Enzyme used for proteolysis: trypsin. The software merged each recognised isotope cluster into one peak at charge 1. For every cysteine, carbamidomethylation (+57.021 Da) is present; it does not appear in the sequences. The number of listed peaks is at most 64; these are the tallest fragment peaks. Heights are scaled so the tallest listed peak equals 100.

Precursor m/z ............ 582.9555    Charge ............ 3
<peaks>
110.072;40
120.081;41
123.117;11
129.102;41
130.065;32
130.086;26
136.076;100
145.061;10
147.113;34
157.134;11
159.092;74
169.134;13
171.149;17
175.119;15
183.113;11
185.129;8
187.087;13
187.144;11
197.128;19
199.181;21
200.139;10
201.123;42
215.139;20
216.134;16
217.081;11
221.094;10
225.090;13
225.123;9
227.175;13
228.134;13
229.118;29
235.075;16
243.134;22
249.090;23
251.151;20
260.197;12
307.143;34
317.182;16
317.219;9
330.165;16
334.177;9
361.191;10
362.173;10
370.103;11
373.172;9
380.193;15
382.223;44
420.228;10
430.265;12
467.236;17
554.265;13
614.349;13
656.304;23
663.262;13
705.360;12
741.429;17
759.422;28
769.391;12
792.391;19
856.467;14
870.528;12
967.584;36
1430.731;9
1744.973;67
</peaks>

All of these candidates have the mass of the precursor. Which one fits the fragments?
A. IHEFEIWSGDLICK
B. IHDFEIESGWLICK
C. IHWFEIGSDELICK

Option A, IHEFEIWSGDLICK. Matching the b and y ions to the spectrum gives 9 for A, 4 for B and 4 for C.

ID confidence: 99%
Marked peaks: y(1) (147.113), y(2) (307.143), y(3) (420.228), y(6) (705.360), y(7) (792.391), b(2) (251.151), b(3) (380.193), b(5) (656.304), b(6) (769.391), y(1)-H2O (129.102), y(1)-NH3 (130.086), internal-SGDL (373.172), imm. H (110.072), imm. F (120.081), imm. W (159.092)